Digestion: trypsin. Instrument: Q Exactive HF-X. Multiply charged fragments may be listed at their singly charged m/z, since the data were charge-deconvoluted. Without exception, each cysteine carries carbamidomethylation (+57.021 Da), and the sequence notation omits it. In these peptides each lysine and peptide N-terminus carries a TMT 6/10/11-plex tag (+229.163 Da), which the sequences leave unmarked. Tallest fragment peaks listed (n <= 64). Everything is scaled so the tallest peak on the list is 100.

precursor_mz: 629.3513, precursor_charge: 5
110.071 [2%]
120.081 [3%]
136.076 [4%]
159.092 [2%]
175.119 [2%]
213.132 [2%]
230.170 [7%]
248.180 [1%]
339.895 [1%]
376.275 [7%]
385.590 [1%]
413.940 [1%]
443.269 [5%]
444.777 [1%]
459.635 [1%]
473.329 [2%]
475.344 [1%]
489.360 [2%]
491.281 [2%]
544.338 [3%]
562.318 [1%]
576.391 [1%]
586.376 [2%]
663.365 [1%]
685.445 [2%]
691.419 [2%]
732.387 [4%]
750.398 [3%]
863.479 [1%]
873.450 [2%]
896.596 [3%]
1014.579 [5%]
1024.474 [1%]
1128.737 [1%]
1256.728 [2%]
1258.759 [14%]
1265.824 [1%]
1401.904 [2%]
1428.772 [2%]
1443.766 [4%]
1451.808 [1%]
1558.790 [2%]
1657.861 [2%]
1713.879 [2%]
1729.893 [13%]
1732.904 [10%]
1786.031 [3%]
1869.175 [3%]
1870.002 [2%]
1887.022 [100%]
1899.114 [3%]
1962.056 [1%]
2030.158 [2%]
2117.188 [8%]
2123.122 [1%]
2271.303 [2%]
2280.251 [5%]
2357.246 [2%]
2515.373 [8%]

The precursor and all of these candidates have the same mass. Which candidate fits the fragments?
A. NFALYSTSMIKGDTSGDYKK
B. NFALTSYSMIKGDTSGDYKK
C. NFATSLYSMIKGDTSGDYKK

Answer: C
The b and y ion matches total 11 for A, 13 for B and 15 for C.

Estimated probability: 0.99
Ions assigned: 120.081 = immonium F, 136.076 = immonium Y, 230.170 = intact tag, 376.275 = y1, 491.281 = b2, 562.318 = b3, 663.365 = b4, 732.387 = b5-H2O, 750.398 = b5, 863.479 = b6, 896.596 = y3, 1256.728 = y7, 1428.772 = y9, 1786.031 = y10, 1887.022 = b13, 1899.114 = y11, 2030.158 = y12, 2117.188 = y13, 2280.251 = y14